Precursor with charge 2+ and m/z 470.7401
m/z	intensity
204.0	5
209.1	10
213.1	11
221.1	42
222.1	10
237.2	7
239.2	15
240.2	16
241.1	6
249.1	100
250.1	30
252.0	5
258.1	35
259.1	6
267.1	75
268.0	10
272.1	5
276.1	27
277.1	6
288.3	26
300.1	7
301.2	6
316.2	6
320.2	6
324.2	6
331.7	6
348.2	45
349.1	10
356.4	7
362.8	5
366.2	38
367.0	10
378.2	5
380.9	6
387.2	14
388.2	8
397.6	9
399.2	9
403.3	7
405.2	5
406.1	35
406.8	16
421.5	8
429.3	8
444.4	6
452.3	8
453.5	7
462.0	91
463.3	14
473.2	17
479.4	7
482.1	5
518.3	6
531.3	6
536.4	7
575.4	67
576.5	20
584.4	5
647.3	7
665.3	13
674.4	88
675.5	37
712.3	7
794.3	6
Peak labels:
276.1,y2
405.2,y3
575.4,y5
288.3,y5++
674.4,y6
406.1,y7++
267.1,b2
366.2,b3
479.4,b4
240.2,b4++
536.4,b5
665.3,b6
794.3,b7
258.1,y2-H2O
387.2,y3-H2O
249.1,b2-H2O
348.2,b3-H2O
518.3,b5-H2O
647.3,b6-H2O
239.2,a2
462.0,precursor-H2O++
367.0,b3 iso1
576.5,y5 iso1
675.5,y6 iso1
Proposed peptides:
1. EHVLGEEK, confident
PTMs: none; Molecular formula: C40H65N11O15; Precursor mass error: -0.5 ppm; Intensity explained: 69%; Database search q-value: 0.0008; Measured neutral mass: 939.466 Da; Residues whose order the peaks leave open: none

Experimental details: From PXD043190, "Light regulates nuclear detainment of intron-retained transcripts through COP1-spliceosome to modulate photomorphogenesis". The sample comes from Arabidopsis thaliana. Sample conditions: genotype: DCS5 overexpression (YFP tag); treatment: immunoprecipitation bait DCS5 (YFP tag). Digestion: trypsin. The instrument in this experiment was Orbitrap Fusion; ions were fragmented by HCD. Fragment m/z values are accurate only to about 0.5.